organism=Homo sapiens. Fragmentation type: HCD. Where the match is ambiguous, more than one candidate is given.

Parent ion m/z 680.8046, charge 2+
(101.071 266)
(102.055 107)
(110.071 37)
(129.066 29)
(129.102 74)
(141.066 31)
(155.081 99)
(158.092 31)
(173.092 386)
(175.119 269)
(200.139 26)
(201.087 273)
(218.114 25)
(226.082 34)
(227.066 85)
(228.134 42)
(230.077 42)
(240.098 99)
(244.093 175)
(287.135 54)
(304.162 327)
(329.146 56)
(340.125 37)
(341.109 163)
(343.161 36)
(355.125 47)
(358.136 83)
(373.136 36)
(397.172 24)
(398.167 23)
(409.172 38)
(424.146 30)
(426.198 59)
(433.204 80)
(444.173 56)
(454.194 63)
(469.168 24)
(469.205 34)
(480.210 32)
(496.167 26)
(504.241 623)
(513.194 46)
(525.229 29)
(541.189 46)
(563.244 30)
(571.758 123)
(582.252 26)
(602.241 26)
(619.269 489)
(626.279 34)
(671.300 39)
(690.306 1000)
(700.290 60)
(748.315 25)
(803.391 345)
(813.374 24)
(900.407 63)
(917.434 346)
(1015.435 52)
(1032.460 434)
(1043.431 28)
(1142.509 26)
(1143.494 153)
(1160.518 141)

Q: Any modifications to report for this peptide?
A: Modifications to report: none.

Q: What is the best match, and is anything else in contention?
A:
- AEQDNLADAEER (99%)

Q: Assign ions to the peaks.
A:
690.306 y6
504.241 y4
619.269 y5
1032.460 y9
173.092 a2
917.434 y8
803.391 y7
304.162 y2
201.087 b2
175.119 y1
101.071 Q immonium
244.093 int QD
1143.494 y10-NH3
1160.518 y10
571.758 y10-H2O++
102.055 E immonium
358.136 int QDN
433.204 y3
900.407 y8-NH3
444.173 b4
329.146 b3
287.135 y2-NH3
1015.435 y9-NH3
355.125 int EQD-H2O
541.189 b5-NH3
228.134 int NL
230.077 int DN
671.300 b6
373.136 int EQD
343.161 int DNL
158.092 y1-NH3
200.139 int NL-CO
1142.509 y10-H2O
602.241 y5-NH3

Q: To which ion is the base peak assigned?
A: The ion y6 gives the peak at m/z 690.306; it corresponds to the last 6 residues (ADAEER), charge 1+.

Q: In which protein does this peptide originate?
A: Myosin-7B (MYH7B, A7E2Y1), residues 942 to 953; it is shared, with other genes numbering 1.